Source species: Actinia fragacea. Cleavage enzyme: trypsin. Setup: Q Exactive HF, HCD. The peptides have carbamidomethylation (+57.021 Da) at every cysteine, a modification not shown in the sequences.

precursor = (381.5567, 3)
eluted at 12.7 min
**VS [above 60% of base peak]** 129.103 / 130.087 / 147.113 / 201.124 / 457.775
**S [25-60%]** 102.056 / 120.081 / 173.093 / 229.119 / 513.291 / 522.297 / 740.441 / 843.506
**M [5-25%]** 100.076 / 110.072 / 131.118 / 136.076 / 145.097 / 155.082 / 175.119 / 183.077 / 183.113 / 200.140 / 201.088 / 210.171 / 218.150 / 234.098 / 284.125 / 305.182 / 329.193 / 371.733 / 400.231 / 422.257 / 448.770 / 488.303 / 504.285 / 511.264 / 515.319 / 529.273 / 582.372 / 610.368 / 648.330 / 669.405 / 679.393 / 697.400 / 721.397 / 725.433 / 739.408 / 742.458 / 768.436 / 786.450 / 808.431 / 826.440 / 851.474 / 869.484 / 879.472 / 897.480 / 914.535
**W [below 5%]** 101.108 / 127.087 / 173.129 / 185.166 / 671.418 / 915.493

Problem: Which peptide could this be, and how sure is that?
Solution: VEATARPLSAK (very strong, 99%)

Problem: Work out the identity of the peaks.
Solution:
101.11	imm(K)
102.06	imm(E)
129.10	y1-18
130.09	y1-17
145.10	int AT-28
147.11	y1
155.08	int AT-18
173.09	int AT
183.08	int EA-18
200.14	y2-18
201.09	int EA
201.12	a2
218.15	y2
229.12	b2
305.18	y3
329.19	int TAR
371.73	y7(2+)
400.23	int ATAR
422.26	y8(2+)
448.77	y9-18(2+)
457.78	y9(2+)
513.29	y10-18(2+)
515.32	y5
522.30	y10(2+)
671.42	y6
725.43	y7-17
742.46	y7
843.51	y8
914.54	y9

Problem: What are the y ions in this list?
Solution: y1, y2, y3, y5, y6, y7, y8, y9 and y10.

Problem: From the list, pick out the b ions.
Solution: b2.